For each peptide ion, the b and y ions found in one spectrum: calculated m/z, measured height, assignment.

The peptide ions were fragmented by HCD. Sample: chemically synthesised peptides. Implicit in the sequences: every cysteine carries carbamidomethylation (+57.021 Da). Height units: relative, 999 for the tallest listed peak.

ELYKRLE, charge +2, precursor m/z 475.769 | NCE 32
148.060:60 y1+
243.134:110 b2+
261.145:40 y2+
273.174:20 y4++
345.700:30 b5++
354.706:330 y5++
402.242:140 b6++
411.248:220 y6++
417.246:300 y3+
545.341:559 y4+
690.393:40 b5+
708.404:999 y5+
803.477:10 b6+
821.488:60 y6+

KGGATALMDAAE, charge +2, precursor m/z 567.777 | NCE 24
148.060:999 y1+
219.098:669 y2+
290.135:80 y3+
300.179:20 b7++
314.182:20 b4+
365.699:60 b8++
405.162:70 y4+
415.230:40 b5+
423.213:460 b9++
458.731:839 b10++
486.267:110 b6+
494.250:230 b11++
536.202:80 y5+
599.351:310 b7+
649.286:40 y6+
730.392:250 b8+
845.419:490 b9+
916.456:909 b10+
987.493:799 b11+

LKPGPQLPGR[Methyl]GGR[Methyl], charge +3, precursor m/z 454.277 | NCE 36
189.135:110 y1+
242.186:40 b2+
246.156:20 y2+
303.178:40 y3+
314.188:100 y6++
370.730:90 y7++
434.759:100 y8++
483.286:310 y9++
511.796:599 y10++
560.323:999 y11++
627.369:100 y6+

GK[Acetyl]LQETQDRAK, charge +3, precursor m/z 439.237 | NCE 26
147.113:20 y1+
228.134:280 b2+
341.218:40 b3+
359.696:30 y6++
374.251:40 y3+
424.217:50 y7++
488.246:210 y8++
489.278:40 y4+
544.788:999 y9++
617.337:50 y5+
718.384:70 y6+
847.427:120 y7+
942.453:10 b8+

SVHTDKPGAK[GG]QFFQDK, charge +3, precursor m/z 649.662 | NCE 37
147.113:969 y1+
187.108:220 b2+
262.140:999 y2+
324.167:919 b3+
390.198:380 y3+
425.214:210 b4+
537.267:589 y4+
540.241:160 b5+
640.325:759 y10++
668.336:140 b6+
684.335:629 y5+
704.373:190 y11++
812.394:609 y6+
1054.532:200 y7+
1182.590:250 y9+
1279.643:859 y10+

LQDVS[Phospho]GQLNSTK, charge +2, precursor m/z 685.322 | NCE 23
147.113:80 y1+
242.150:809 b2+
248.160:60 y2+
335.193:110 y3+
357.177:340 b3+
449.235:200 y4+
456.245:200 b4+
562.320:150 y5+
564.750:50 y10++
628.780:280 y11++
747.400:180 y7+
808.324:60 b7+
914.398:480 y8+
921.408:60 b8+
1013.466:160 y9+
1035.451:80 b9+
1128.493:999 y10+

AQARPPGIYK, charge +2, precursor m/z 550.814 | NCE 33
136.074:549 immonium Y
147.113:549 y1+
200.103:160 b2+
271.140:30 b3+
310.176:589 y2+
311.177:40 b6++
339.688:20 b7++
396.230:50 b8++
423.260:20 y3+
427.241:210 b4+
477.761:20 b9++
480.282:20 y4+
515.296:90 y9++
524.294:30 b5+
577.334:30 y5+
674.387:210 y6+
678.368:420 b7+
791.452:999 b8+
830.488:70 y7+
901.525:300 y8+
954.516:360 b9+
1029.584:20 y9+

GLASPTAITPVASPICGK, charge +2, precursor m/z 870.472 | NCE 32
171.113:280 b2+
204.134:60 y2+
242.150:250 b3+
329.182:160 b4+
364.165:220 y3+
574.302:569 y5+
598.320:130 b7+
661.334:250 y6+
706.384:90 y14++
732.371:260 y7+
928.492:999 y9+
1029.540:739 y10+
1142.624:290 y11+
1213.661:70 y12+
1314.709:170 y13+
1411.761:300 y14+

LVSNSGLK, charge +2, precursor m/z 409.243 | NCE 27
147.113:40 y1+
213.160:160 b2+
260.197:30 y2+
317.218:30 y3+
352.701:20 y7++
404.250:50 y4+
518.293:30 y5+
605.325:999 y6+
704.394:200 y7+

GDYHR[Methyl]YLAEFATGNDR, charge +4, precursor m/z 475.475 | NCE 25
173.056:20 b2+
175.119:90 y1+
231.109:20 y4++
281.633:140 y5++
290.146:50 y2+
322.151:20 b5++
403.683:40 b6++
404.189:170 y3+
460.225:130 b7++
461.210:619 y4+
473.178:10 b4+
480.230:30 b12+++
495.743:200 b8++
560.265:999 b9++
562.258:579 y5+
633.295:50 y6+
633.799:559 b10++
643.295:10 b5+
669.317:220 b11++
919.442:30 b7+
990.479:10 b8+
1119.522:70 b9+

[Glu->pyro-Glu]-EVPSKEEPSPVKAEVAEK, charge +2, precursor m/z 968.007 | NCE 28
147.113:80 y1+
276.155:130 y2+
308.160:50 b3+
347.193:320 y3+
446.261:190 y4+
523.287:40 b5+
575.304:100 y5+
577.824:20 y11++
646.341:180 y6+
652.330:290 b6+
680.859:40 b13++
706.867:60 y13++
745.380:80 b14++
770.914:150 y14++
774.436:130 y7+
781.373:559 b7+
794.914:60 b15++
830.433:50 b16++
862.957:999 y16++
878.425:40 b8+
894.954:320 b17++
965.457:140 b9+
970.557:200 y9+
1057.589:50 y10+
1154.642:989 y11+
1161.579:120 b11+
1283.684:280 y12+
1289.674:100 b12+
1360.711:50 b13+
1412.727:180 y13+
1489.753:110 b14+
1588.822:110 b15+
1659.859:80 b16+

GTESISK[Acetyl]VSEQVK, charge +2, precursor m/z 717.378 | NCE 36
147.113:130 y1+
159.076:250 b2+
246.181:140 y2+
288.119:60 b3+
374.240:170 y3+
375.151:120 b4+
473.764:10 y8++
503.282:170 y4+
590.314:679 y5+
689.383:529 y6+
859.488:260 y7+
946.520:999 y8+
1059.604:180 y9+
1146.636:170 y10+
1275.679:30 y11+